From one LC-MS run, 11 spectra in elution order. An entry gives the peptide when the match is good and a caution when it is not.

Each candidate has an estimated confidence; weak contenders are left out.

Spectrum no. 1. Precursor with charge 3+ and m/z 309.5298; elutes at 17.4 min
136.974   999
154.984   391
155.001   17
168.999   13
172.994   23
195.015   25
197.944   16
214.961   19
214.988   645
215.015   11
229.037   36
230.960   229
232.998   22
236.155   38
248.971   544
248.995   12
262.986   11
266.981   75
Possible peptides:
* KVIDPKRA (confidence 0.60)
Peak identities:
136.974   999 = ?
154.984   391 = ?
155.001   17 = ?
168.999   13 = ?
172.994   23 = ?
195.015   25 = ?
197.944   16 = ?
214.961   19 = ?
214.988   645 = ?
215.015   11 = ?
229.037   36 = ?
230.960   229 = ?
232.998   22 = ?
236.155   38 = y4++
248.971   544 = ?
248.995   12 = ?
262.986   11 = ?
266.981   75 = ?

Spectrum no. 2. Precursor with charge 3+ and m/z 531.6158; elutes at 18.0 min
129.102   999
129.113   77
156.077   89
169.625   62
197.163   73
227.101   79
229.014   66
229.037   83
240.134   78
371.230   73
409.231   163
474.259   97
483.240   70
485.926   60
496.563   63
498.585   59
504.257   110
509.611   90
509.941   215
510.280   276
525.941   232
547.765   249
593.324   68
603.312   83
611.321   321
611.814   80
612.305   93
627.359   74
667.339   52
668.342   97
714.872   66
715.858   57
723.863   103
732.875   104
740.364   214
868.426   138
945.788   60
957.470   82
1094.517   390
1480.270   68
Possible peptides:
* KELKPEQETTPRH (confidence 0.99)
Formula: C68H113N21O23; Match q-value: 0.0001; Protein match: Band 4.1-like protein 1 (EPB41L1, Q9H4G0); Protein positions: 480-492
Peak identities:
129.102   999 = ?
129.113   77 = imm. R
156.077   89 = y1
169.625   62 = ?
197.163   73 = ?
227.101   79 = int. PE
229.014   66 = ?
229.037   83 = ?
240.134   78 = b2-H2O
371.230   73 = b3
409.231   163 = y3
474.259   97 = ?
483.240   70 = ?
485.926   60 = ?
496.563   63 = ?
498.585   59 = ?
504.257   110 = ?
509.611   90 = ?
509.941   215 = ?
510.280   276 = y4
525.941   232 = parent-NH3+++
547.765   249 = y9++
593.324   68 = y5-H2O
603.312   83 = ?
611.321   321 = y5
611.814   80 = y10++
612.305   93 = ?
627.359   74 = ?
667.339   52 = ?
668.342   97 = y11++
714.872   66 = ?
715.858   57 = ?
723.863   103 = y12-H2O++
732.875   104 = y12++
740.364   214 = y6
868.426   138 = y7
945.788   60 = ?
957.470   82 = ?
1094.517   390 = y9
1480.270   68 = ?

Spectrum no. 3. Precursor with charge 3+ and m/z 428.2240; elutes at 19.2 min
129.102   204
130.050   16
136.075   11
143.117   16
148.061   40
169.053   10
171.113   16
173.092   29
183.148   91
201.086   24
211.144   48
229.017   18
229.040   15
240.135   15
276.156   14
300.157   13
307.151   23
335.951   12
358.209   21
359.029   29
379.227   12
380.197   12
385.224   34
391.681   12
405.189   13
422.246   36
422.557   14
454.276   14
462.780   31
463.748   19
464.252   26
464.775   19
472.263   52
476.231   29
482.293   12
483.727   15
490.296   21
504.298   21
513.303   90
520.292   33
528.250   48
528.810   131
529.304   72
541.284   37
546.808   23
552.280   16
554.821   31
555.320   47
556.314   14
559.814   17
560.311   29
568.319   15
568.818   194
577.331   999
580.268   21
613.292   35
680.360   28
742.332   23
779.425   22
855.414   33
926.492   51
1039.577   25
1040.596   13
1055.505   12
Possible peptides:
* KVAEIEHAEKE (confidence 0.90)
Formula: C55H91N15O20; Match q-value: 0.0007; Protein match: T-complex protein 1 subunit beta (CCT2, P78371); Protein positions: 263-273
Peak identities:
129.102   204 = ?
130.050   16 = y1-H2O
136.075   11 = ?
143.117   16 = ?
148.061   40 = y1
169.053   10 = ?
171.113   16 = ?
173.092   29 = ?
183.148   91 = ?
201.086   24 = ?
211.144   48 = b2-NH3
229.017   18 = ?
229.040   15 = ?
240.135   15 = ?
276.156   14 = y2
300.157   13 = ?
307.151   23 = y5++
335.951   12 = ?
358.209   21 = ?
359.029   29 = ?
379.227   12 = ?
380.197   12 = ?
385.224   34 = ?
391.681   12 = ?
405.189   13 = ?
422.246   36 = ?
422.557   14 = parent-NH3+++
454.276   14 = ?
462.780   31 = ?
463.748   19 = ?
464.252   26 = ?
464.775   19 = ?
472.263   52 = ?
476.231   29 = y4
482.293   12 = ?
483.727   15 = y8-H2O++
490.296   21 = ?
504.298   21 = ?
513.303   90 = ?
520.292   33 = ?
528.250   48 = y9++
528.810   131 = ?
529.304   72 = ?
541.284   37 = ?
546.808   23 = ?
552.280   16 = ?
554.821   31 = ?
555.320   47 = ?
556.314   14 = ?
559.814   17 = ?
560.311   29 = ?
568.319   15 = b10++
568.818   194 = ?
577.331   999 = ?
580.268   21 = ?
613.292   35 = y5
680.360   28 = ?
742.332   23 = y6
779.425   22 = ?
855.414   33 = y7
926.492   51 = ?
1039.577   25 = ?
1040.596   13 = ?
1055.505   12 = y9

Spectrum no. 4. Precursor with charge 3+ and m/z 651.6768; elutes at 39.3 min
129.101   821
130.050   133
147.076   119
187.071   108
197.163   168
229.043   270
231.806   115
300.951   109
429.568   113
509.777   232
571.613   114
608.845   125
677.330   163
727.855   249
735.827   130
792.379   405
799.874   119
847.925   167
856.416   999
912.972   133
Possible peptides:
* KIKETYGDTEAIC[Carbamidomethyl]RRL (confidence 0.90)
Formula: C83H141N25O27S; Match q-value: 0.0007; Protein match: Plasma membrane calcium-transporting ATPase 2 (ATP2B2, Q01814); Protein positions: 45-60
Peak identities:
129.101   821 = ?
130.050   133 = ?
147.076   119 = ?
187.071   108 = ?
197.163   168 = ?
229.043   270 = ?
231.806   115 = ?
300.951   109 = ?
429.568   113 = ?
509.777   232 = y8++
571.613   114 = ?
608.845   125 = ?
677.330   163 = y11++
727.855   249 = y12++
735.827   130 = ?
792.379   405 = y13++
799.874   119 = ?
847.925   167 = y14-NH3++
856.416   999 = y14++
912.972   133 = y15++

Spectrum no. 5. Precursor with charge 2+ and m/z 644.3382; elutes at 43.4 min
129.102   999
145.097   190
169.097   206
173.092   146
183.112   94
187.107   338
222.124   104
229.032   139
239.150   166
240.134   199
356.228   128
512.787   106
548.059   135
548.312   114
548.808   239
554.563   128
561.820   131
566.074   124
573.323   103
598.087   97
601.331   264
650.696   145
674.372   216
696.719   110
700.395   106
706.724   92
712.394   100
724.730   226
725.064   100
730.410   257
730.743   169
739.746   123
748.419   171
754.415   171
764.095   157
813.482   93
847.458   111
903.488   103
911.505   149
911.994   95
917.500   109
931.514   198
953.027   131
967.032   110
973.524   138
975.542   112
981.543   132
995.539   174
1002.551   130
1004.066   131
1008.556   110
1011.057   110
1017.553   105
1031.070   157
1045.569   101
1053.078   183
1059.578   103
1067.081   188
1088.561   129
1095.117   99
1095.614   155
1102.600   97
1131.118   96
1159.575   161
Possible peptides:
* KADC[Carbamidomethyl]LVPSEIR (confidence 0.90)
Formula: C54H94N16O18S; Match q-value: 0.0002; Protein match: Septin-5 (SEPTIN5, Q99719); Protein positions: 190-200
Peak identities:
129.102   999 = ?
145.097   190 = ?
169.097   206 = ?
173.092   146 = ?
183.112   94 = b2-NH3
187.107   338 = ?
222.124   104 = ?
229.032   139 = ?
239.150   166 = ?
240.134   199 = ?
356.228   128 = ?
512.787   106 = ?
548.059   135 = ?
548.312   114 = ?
548.808   239 = ?
554.563   128 = ?
561.820   131 = ?
566.074   124 = ?
573.323   103 = ?
598.087   97 = ?
601.331   264 = y5
650.696   145 = ?
674.372   216 = ?
696.719   110 = ?
700.395   106 = y6
706.724   92 = ?
712.394   100 = ?
724.730   226 = ?
725.064   100 = ?
730.410   257 = ?
730.743   169 = ?
739.746   123 = ?
748.419   171 = ?
754.415   171 = ?
764.095   157 = ?
813.482   93 = y7
847.458   111 = ?
903.488   103 = ?
911.505   149 = ?
911.994   95 = ?
917.500   109 = ?
931.514   198 = ?
953.027   131 = ?
967.032   110 = ?
973.524   138 = y8
975.542   112 = ?
981.543   132 = ?
995.539   174 = ?
1002.551   130 = ?
1004.066   131 = ?
1008.556   110 = ?
1011.057   110 = ?
1017.553   105 = ?
1031.070   157 = ?
1045.569   101 = ?
1053.078   183 = ?
1059.578   103 = ?
1067.081   188 = ?
1088.561   129 = y9
1095.117   99 = ?
1095.614   155 = ?
1102.600   97 = ?
1131.118   96 = ?
1159.575   161 = y10

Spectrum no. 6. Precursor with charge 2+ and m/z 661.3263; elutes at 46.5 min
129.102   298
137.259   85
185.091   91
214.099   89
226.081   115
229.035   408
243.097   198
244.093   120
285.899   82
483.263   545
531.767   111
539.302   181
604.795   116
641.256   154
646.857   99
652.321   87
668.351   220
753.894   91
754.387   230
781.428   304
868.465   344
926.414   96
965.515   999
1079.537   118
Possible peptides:
* [Acetyl]-AENPSLENHRI (confidence 0.99)
Formula: C55H88N18O20; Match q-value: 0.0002; Protein match: Importin subunit alpha-4 (KPNA3, O00505); Protein positions: 2-12
Peak identities:
129.102   298 = ?
137.259   85 = ?
185.091   91 = int. PS
214.099   89 = ?
226.081   115 = int. EN-H2O
229.035   408 = ?
243.097   198 = b2
244.093   120 = int. EN
285.899   82 = ?
483.263   545 = y8++
531.767   111 = y9-NH3++
539.302   181 = y4
604.795   116 = y10++
641.256   154 = ?
646.857   99 = ?
652.321   87 = parent-H2O++
668.351   220 = y5
753.894   91 = ?
754.387   230 = ?
781.428   304 = y6
868.465   344 = y7
926.414   96 = ?
965.515   999 = y8
1079.537   118 = ?

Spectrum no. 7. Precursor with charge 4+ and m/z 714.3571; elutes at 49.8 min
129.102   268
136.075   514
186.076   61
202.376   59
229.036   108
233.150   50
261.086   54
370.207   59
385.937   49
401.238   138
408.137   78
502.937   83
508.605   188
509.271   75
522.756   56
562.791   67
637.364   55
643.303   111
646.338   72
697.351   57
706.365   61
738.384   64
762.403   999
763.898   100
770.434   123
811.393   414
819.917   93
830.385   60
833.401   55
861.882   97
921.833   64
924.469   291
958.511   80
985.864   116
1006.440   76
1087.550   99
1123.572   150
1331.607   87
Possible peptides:
* KEAAGEGPALYEDPPDQKTSPSGKPATL (confidence 0.90)
Formula: C124H196N32O45; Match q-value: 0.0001; Protein match: DNA repair nuclease/redox regulator APEX1 (APEX1, P27695); Protein positions: 35-62
Peak identities:
129.102   268 = ?
136.075   514 = imm. Y
186.076   61 = ?
202.376   59 = ?
229.036   108 = ?
233.150   50 = y2
261.086   54 = ?
370.207   59 = int. PSGK
385.937   49 = ?
401.238   138 = y4
408.137   78 = int. YED
502.937   83 = ?
508.605   188 = y15+++
509.271   75 = ?
522.756   56 = ?
562.791   67 = ?
637.364   55 = ?
643.303   111 = b7
646.338   72 = ?
697.351   57 = ?
706.365   61 = ?
738.384   64 = ?
762.403   999 = y15++
763.898   100 = ?
770.434   123 = y8
811.393   414 = b9
819.917   93 = y16++
830.385   60 = ?
833.401   55 = ?
861.882   97 = ?
921.833   64 = ?
924.469   291 = b10
958.511   80 = y10
985.864   116 = ?
1006.440   76 = ?
1087.550   99 = b11
1123.572   150 = ?
1331.607   87 = b13

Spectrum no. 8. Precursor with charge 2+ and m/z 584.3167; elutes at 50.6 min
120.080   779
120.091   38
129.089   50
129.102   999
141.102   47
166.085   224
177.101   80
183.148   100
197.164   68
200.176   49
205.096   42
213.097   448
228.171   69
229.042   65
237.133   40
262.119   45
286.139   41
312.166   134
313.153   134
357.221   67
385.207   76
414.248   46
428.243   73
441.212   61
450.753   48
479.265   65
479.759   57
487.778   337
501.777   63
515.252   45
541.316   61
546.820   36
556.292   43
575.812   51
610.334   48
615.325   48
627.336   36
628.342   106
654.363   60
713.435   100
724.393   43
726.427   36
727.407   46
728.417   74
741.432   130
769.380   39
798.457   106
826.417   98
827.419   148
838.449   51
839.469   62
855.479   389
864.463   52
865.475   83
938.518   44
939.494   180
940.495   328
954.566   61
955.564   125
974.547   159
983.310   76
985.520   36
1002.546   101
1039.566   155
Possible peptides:
* KRQQSLGGFF (confidence 0.99)
Formula: C53H82N16O14; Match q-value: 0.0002; Protein match: Breast carcinoma-amplified sequence 1 (BCAS1, O75363); Protein positions: 548-557
Peak identities:
120.080   779 = imm. F
120.091   38 = ?
129.089   50 = ?
129.102   999 = ?
141.102   47 = ?
166.085   224 = y1
177.101   80 = ?
183.148   100 = ?
197.164   68 = ?
200.176   49 = ?
205.096   42 = ?
213.097   448 = ?
228.171   69 = ?
229.042   65 = ?
237.133   40 = ?
262.119   45 = int. GGF
286.139   41 = ?
312.166   134 = ?
313.153   134 = y2
357.221   67 = ?
385.207   76 = ?
414.248   46 = ?
428.243   73 = b8++
441.212   61 = ?
450.753   48 = ?
479.265   65 = ?
479.759   57 = ?
487.778   337 = ?
501.777   63 = b9++
515.252   45 = ?
541.316   61 = b4
546.820   36 = ?
556.292   43 = ?
575.812   51 = ?
610.334   48 = b5-H2O
615.325   48 = ?
627.336   36 = ?
628.342   106 = b5
654.363   60 = ?
713.435   100 = a6
724.393   43 = ?
726.427   36 = ?
727.407   46 = ?
728.417   74 = ?
741.432   130 = b6
769.380   39 = ?
798.457   106 = b7
826.417   98 = ?
827.419   148 = ?
838.449   51 = b8-NH3
839.469   62 = ?
855.479   389 = b8
864.463   52 = ?
865.475   83 = ?
938.518   44 = ?
939.494   180 = ?
940.495   328 = ?
954.566   61 = ?
955.564   125 = ?
974.547   159 = a9
983.310   76 = ?
985.520   36 = b9-NH3
1002.546   101 = b9
1039.566   155 = ?

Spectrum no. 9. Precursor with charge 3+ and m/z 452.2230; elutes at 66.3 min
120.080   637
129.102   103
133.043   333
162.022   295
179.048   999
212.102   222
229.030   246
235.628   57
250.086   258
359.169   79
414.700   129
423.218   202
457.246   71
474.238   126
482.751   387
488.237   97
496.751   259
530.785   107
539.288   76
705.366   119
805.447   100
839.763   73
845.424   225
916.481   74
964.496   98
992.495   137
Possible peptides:
* KRDSFPNFLAC[Carbamidomethyl] (confidence 0.90)
Formula: C60H91N17O17S; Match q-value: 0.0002; Protein match: NADH dehydrogenase [ubiquinone] 1 beta subcomplex subunit 7 (NDUFB7, P17568); Protein positions: 70-80
Peak identities:
120.080   637 = imm. F
129.102   103 = ?
133.043   333 = imm. C(cam)
162.022   295 = ?
179.048   999 = y1
212.102   222 = int. PN
229.030   246 = ?
235.628   57 = ?
250.086   258 = y2
359.169   79 = int. RDS
414.700   129 = b7-NH3++
423.218   202 = b7++
457.246   71 = ?
474.238   126 = ?
482.751   387 = ?
488.237   97 = b8-NH3++
496.751   259 = b8++
530.785   107 = ?
539.288   76 = ?
705.366   119 = ?
805.447   100 = ?
839.763   73 = ?
845.424   225 = b7
916.481   74 = ?
964.496   98 = a8
992.495   137 = b8

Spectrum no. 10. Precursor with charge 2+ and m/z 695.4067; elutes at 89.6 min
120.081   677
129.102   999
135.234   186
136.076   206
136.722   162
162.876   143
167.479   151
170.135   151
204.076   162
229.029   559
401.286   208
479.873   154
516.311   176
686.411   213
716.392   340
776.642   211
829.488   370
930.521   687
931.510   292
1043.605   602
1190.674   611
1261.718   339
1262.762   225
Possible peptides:
* KAFLTLAEDILR (confidence 0.99)
Formula: C64H108N16O18; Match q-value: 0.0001; Protein match: Ras-related protein Rab-10 (RAB10, P61026); Protein positions: 161-172
Peak identities:
120.081   677 = imm. F
129.102   999 = ?
135.234   186 = ?
136.076   206 = ?
136.722   162 = ?
162.876   143 = ?
167.479   151 = ?
170.135   151 = ?
204.076   162 = ?
229.029   559 = ?
401.286   208 = y3
479.873   154 = ?
516.311   176 = y4
686.411   213 = parent-H2O++
716.392   340 = y6
776.642   211 = ?
829.488   370 = y7
930.521   687 = y8
931.510   292 = ?
1043.605   602 = y9
1190.674   611 = y10
1261.718   339 = y11
1262.762   225 = ?

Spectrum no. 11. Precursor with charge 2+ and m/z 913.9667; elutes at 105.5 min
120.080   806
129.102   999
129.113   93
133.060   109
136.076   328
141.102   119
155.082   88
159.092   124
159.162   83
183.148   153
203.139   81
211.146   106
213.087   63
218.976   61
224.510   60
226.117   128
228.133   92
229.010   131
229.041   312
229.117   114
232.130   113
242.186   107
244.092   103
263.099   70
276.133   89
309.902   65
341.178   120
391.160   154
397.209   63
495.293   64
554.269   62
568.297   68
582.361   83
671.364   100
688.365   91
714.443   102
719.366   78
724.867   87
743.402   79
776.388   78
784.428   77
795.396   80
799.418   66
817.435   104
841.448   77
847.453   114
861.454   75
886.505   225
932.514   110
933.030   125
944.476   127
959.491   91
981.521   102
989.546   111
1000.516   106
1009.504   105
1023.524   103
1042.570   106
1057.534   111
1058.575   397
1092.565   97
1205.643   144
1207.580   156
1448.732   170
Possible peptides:
* KLPSGVFSLEFQDFVN (confidence 0.90)
Formula: C86H127N19O25; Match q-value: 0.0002; Protein match: Dual specificity mitogen-activated protein kinase kinase 1 (MAP2K1, Q02750); Protein positions: 324-339
Peak identities:
120.080   806 = imm. F
129.102   999 = ?
129.113   93 = ?
133.060   109 = y1
136.076   328 = ?
141.102   119 = ?
155.082   88 = ?
159.092   124 = ?
159.162   83 = ?
183.148   153 = ?
203.139   81 = ?
211.146   106 = ?
213.087   63 = ?
218.976   61 = ?
224.510   60 = ?
226.117   128 = ?
228.133   92 = ?
229.010   131 = ?
229.041   312 = ?
229.117   114 = ?
232.130   113 = y2
242.186   107 = b2
244.092   103 = ?
263.099   70 = ?
276.133   89 = ?
309.902   65 = ?
341.178   120 = int. PSGV
391.160   154 = int. FQD
397.209   63 = ?
495.293   64 = ?
554.269   62 = ?
568.297   68 = ?
582.361   83 = b6
671.364   100 = ?
688.365   91 = ?
714.443   102 = ?
719.366   78 = ?
724.867   87 = b13++
743.402   79 = ?
776.388   78 = ?
784.428   77 = ?
795.396   80 = ?
799.418   66 = b8-NH3
817.435   104 = ?
841.448   77 = ?
847.453   114 = ?
861.454   75 = ?
886.505   225 = ?
932.514   110 = ?
933.030   125 = ?
944.476   127 = ?
959.491   91 = ?
981.521   102 = ?
989.546   111 = ?
1000.516   106 = ?
1009.504   105 = ?
1023.524   103 = ?
1042.570   106 = ?
1057.534   111 = ?
1058.575   397 = b10
1092.565   97 = ?
1205.643   144 = b11
1207.580   156 = ?
1448.732   170 = b13

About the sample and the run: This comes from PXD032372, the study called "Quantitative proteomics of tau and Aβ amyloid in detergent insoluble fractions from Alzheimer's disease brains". The sample derives from Homo sapiens. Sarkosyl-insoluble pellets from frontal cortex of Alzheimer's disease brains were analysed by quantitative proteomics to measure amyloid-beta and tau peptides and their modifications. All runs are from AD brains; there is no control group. Conditions of this sample: material: frontal cortex; clinical group: Alzheimer's disease. Digestion was done with Lys-N. Instrument and fragmentation method: Orbitrap Eclipse, HCD.